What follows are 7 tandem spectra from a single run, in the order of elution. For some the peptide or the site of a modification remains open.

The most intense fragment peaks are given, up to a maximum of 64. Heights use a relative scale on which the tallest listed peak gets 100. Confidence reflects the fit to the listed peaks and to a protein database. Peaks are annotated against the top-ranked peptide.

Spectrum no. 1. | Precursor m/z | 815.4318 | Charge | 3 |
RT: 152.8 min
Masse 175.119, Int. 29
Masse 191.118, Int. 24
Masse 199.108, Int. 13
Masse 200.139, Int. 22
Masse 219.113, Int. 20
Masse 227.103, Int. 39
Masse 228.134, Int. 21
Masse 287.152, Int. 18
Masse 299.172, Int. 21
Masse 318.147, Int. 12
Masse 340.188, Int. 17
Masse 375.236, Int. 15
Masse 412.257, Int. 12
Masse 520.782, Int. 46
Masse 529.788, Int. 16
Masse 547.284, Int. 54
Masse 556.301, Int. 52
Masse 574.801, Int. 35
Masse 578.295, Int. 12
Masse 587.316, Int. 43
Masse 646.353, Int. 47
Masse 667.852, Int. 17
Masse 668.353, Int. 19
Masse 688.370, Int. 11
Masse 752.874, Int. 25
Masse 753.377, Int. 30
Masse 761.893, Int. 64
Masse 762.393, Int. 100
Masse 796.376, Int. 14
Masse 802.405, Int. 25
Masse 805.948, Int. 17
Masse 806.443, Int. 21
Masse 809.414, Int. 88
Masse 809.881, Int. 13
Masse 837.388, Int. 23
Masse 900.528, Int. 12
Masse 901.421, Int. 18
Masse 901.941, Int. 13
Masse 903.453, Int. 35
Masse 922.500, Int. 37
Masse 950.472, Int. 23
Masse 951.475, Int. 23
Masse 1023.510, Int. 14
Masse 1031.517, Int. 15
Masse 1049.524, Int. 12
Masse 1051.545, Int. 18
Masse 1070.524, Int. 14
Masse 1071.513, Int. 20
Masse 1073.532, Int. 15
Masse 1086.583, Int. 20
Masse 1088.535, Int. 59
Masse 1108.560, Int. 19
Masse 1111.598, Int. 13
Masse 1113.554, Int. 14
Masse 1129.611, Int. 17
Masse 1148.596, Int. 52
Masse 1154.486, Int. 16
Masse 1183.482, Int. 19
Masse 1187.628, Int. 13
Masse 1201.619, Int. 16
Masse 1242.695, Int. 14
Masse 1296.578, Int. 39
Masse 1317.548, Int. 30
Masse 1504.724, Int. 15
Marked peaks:
m/z 175.119: y1
m/z 578.295: y6
m/z 837.388: y8
m/z 950.472: y9
m/z 1504.724: y14
m/z 752.874: y14(2+)
m/z 1023.510: y20(2+)
m/z 1108.560: y22(2+)
m/z 809.414: precursor-NH3(3+)
m/z 753.377: y14(2+) iso1
m/z 951.475: y9 iso1
Call: KVAVDAVGAKPGDWVIC[Carbamidomethyl]VSSSAAR isolated at M+1 [fair, 80%]

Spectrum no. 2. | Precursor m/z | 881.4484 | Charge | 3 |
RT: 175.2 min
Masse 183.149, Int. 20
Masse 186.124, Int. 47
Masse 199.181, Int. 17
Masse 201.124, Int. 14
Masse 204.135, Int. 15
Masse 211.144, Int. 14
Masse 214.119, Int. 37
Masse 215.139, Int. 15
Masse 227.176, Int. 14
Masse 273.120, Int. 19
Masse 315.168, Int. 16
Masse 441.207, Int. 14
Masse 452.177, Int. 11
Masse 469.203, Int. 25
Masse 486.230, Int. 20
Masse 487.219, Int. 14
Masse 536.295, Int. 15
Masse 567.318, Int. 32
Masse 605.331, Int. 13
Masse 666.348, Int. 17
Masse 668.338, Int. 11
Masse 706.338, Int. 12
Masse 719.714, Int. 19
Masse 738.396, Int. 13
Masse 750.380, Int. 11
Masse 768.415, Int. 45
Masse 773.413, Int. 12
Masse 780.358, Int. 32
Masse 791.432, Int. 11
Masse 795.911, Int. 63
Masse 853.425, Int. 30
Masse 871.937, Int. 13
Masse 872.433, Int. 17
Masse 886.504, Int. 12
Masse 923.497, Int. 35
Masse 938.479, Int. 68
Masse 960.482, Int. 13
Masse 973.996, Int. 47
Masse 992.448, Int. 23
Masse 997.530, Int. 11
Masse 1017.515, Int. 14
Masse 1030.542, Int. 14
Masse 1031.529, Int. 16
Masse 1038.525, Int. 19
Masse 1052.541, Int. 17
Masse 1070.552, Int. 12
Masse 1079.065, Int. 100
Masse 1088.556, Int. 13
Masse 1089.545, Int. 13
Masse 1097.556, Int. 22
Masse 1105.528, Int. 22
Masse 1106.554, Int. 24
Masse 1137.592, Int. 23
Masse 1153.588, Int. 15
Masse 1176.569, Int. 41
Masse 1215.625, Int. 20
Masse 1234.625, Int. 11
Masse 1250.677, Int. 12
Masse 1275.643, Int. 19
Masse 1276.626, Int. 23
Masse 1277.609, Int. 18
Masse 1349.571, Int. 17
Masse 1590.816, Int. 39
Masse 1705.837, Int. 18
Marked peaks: none
Call: no peptide assigned

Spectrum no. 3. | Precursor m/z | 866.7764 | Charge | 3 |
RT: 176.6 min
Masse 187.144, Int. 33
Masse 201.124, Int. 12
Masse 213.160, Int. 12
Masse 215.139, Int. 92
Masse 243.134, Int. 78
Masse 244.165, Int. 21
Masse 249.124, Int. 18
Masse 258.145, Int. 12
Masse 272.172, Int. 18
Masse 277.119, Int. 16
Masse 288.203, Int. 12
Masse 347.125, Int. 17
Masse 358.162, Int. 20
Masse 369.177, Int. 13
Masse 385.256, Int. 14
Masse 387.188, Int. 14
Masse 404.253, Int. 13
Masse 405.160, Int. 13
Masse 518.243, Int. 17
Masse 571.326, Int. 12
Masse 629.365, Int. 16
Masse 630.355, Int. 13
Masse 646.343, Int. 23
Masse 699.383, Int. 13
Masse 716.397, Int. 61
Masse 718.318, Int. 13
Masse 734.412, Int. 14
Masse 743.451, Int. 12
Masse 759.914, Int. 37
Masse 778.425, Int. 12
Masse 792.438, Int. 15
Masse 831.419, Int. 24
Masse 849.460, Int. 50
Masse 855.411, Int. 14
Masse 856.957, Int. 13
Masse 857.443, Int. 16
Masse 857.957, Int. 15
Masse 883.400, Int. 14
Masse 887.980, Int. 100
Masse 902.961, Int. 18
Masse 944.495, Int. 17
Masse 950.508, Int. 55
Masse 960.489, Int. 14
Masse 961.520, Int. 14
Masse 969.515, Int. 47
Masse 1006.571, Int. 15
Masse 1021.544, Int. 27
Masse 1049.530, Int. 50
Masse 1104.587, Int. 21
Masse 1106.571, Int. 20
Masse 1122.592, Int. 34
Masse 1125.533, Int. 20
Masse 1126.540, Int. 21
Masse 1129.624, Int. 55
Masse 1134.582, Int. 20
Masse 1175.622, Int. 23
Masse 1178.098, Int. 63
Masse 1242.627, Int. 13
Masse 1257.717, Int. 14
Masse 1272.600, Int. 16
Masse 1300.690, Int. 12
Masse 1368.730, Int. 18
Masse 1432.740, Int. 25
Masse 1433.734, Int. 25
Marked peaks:
m/z 404.253: y4
m/z 734.412: y8
m/z 1129.624: y12
m/z 1257.717: y13
m/z 629.365: y13(2+)
m/z 887.980: y17(2+)
m/z 969.515: y18(2+)
m/z 1049.530: y19(2+)
m/z 1134.582: y21(2+)
m/z 1178.098: y22(2+)
m/z 1242.627: y23(2+)
m/z 243.134: b2
m/z 387.188: b4
m/z 716.397: y8-H2O
m/z 944.495: y10-NH3
m/z 369.177: b4-H2O
m/z 215.139: a2
m/z 201.124: int IS
m/z 258.145: int SGL
m/z 405.160: int PC[Carbamidomethyl]F
m/z 518.243: int PC[Carbamidomethyl]FI
m/z 646.343: int PC[Carbamidomethyl]FIK
Call: IESGLC[Carbamidomethyl]YPC[Carbamidomethyl]FIKPANLGSSVGISK isolated at M+1 [firm, 99%]

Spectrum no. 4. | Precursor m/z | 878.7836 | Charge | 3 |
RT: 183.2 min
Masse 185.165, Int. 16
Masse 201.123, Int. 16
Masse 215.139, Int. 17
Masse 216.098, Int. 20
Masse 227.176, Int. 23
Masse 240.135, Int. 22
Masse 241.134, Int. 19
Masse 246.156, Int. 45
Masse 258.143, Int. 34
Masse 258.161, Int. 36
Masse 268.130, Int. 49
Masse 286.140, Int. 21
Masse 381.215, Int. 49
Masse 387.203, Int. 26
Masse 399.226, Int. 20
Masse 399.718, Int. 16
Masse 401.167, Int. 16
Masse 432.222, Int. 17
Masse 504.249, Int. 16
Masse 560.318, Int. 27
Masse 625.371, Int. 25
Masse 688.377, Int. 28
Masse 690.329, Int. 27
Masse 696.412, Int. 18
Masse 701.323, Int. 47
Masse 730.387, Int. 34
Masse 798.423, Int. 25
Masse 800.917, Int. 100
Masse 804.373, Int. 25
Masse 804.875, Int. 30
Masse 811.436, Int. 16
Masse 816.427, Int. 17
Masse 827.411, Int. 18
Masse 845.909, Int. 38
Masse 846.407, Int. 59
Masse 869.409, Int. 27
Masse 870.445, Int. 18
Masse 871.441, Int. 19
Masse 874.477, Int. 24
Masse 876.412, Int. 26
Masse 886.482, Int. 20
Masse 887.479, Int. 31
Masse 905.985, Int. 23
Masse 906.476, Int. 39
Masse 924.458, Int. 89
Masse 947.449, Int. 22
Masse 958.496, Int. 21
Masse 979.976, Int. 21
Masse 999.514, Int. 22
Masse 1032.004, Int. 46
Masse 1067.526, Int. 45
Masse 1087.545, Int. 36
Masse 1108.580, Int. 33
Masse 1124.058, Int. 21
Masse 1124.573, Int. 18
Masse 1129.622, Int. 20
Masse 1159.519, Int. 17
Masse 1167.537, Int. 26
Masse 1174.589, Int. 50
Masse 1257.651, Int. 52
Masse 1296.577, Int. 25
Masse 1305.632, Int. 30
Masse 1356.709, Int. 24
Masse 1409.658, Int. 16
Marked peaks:
m/z 246.156: y2
m/z 432.222: y4
m/z 701.323: y7
m/z 1159.519: y11
m/z 1296.577: y12
m/z 1409.658: y13
m/z 924.458: y17(2+)
m/z 1032.004: y19(2+)
m/z 1067.526: y20(2+)
m/z 1124.058: y21(2+)
m/z 1174.589: y22(2+)
m/z 387.203: b3
m/z 979.976: y18-NH3(2+)
m/z 958.496: b17-NH3(2+)
m/z 258.161: a2
Call: WVTLASQPLEVIHC[Carbamidomethyl]QGLPGDADAR isolated at M+1 [firm, 99%]

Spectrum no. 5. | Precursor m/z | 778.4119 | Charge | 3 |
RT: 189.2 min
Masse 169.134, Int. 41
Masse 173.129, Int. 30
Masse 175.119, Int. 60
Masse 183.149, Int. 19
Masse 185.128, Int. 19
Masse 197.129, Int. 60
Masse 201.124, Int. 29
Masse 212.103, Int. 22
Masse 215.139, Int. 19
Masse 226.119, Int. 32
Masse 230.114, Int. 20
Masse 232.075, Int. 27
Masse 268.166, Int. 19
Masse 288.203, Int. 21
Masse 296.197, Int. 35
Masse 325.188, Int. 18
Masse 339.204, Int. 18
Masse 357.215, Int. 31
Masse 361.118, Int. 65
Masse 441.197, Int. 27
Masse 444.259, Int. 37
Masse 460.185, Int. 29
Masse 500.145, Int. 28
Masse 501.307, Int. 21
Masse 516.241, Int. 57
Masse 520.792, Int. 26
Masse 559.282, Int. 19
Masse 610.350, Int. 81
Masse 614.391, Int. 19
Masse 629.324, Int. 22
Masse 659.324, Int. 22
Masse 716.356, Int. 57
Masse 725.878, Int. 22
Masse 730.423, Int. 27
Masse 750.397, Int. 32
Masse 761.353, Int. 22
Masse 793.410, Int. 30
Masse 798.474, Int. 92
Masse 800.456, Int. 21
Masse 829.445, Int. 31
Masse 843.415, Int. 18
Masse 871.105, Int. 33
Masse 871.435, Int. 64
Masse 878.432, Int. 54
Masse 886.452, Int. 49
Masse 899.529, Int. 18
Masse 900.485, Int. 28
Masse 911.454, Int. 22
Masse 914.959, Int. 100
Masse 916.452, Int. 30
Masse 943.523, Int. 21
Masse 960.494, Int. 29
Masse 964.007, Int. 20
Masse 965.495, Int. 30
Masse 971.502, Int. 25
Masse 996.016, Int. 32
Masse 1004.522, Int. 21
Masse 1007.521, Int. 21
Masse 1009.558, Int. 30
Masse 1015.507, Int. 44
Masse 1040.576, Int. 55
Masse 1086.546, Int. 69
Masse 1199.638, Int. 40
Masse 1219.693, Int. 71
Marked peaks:
m/z 175.119: y1
m/z 1009.558: y10
m/z 1219.693: y12
m/z 232.075: b2
m/z 361.118: b3
m/z 460.185: b4
Call: C[Carbamidomethyl]AEVIDLDPVPLGAASLAQVHR isolated at M+2 [good, 90%]

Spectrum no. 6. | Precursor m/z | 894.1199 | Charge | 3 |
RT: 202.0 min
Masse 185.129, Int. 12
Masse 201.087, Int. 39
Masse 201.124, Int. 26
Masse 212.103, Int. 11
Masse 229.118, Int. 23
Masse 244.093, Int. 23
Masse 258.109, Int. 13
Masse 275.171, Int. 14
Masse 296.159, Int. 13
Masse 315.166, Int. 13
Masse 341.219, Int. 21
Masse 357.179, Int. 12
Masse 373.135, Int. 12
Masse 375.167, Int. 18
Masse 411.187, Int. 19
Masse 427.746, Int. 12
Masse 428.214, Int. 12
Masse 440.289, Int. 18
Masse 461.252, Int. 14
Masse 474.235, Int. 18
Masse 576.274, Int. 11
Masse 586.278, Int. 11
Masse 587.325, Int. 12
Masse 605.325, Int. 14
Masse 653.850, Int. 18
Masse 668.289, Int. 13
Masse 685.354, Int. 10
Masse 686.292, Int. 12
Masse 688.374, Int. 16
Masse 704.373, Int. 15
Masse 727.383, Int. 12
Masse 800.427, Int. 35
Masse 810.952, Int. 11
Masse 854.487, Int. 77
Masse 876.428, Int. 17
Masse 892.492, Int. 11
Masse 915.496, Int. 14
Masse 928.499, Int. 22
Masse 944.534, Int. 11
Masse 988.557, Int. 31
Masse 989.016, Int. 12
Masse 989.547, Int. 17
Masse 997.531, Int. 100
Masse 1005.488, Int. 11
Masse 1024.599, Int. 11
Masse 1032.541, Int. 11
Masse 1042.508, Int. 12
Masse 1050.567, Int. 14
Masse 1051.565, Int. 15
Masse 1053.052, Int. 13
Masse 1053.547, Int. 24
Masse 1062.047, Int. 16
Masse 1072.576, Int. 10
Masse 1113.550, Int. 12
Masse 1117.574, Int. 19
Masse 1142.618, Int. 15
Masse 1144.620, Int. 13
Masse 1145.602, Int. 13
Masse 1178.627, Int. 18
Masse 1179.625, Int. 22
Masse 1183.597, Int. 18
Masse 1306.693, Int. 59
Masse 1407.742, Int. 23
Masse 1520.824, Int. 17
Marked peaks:
m/z 275.171: y3
m/z 461.252: y4
m/z 1072.576: y9
m/z 605.325: y10(2+)
m/z 1306.693: y11
m/z 653.850: y11(2+)
m/z 1407.742: y12
m/z 704.373: y12(2+)
m/z 1520.824: y13
m/z 997.531: y17(2+)
m/z 1062.047: y18(2+)
m/z 1183.597: y20(2+)
m/z 201.087: b2
m/z 201.124: y2-NH3
m/z 989.016: y17-NH3(2+)
m/z 1053.052: y18-H2O(2+)
m/z 1053.547: y18-NH3(2+)
m/z 1117.574: y19-NH3(2+)
m/z 296.159: b3-H2O
m/z 411.187: b4-H2O
m/z 668.289: b6-H2O
m/z 185.129: int AL
m/z 212.103: int PN
m/z 229.118: int LD
m/z 244.093: int DQ
m/z 258.109: int QE
m/z 357.179: int LDQ
m/z 373.135: int DQE
m/z 375.167: int PNY
m/z 428.214: int ALDQ
m/z 474.235: int PNYV
Call: EALDQEPNYVLTPHQIEQLWGAK isolated at M+1 [firm, 99%]

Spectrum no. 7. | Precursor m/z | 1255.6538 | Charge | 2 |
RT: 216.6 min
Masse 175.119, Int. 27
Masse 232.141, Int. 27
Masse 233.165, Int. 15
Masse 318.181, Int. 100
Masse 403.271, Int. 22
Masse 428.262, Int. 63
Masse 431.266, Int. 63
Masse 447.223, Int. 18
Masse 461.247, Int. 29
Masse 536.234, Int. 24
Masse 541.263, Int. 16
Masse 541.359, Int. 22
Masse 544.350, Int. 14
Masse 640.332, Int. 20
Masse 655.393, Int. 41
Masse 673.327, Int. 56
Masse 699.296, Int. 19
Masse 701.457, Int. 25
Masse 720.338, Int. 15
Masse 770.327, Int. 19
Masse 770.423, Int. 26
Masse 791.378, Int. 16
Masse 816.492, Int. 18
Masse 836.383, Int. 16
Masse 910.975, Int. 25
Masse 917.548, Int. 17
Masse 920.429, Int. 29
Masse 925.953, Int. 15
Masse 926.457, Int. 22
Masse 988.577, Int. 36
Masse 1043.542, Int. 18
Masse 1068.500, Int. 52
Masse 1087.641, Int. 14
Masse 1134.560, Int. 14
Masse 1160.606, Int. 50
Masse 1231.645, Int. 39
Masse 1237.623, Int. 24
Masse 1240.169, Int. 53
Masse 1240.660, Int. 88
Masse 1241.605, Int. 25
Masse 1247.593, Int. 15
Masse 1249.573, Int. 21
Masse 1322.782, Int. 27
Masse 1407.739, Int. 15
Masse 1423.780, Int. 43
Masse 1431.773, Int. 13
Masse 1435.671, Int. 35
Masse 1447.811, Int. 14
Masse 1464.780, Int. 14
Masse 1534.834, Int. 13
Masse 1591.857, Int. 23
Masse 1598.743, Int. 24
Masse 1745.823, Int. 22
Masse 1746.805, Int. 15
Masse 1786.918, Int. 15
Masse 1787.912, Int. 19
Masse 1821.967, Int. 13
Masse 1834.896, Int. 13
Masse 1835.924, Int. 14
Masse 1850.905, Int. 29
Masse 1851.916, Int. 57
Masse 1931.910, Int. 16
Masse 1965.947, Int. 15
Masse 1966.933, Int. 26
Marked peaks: none
Call: no peptide assigned

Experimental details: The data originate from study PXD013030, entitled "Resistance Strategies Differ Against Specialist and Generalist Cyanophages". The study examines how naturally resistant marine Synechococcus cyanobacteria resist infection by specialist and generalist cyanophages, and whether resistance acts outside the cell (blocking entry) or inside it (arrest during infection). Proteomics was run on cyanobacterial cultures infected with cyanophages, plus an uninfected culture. Recorded for this sample: organism: Synechococcus; treatment: cyanophage infection. The peptides come from proteins digested with trypsin. Mass spectrometer: Q Exactive. Fragmentation method: HCD.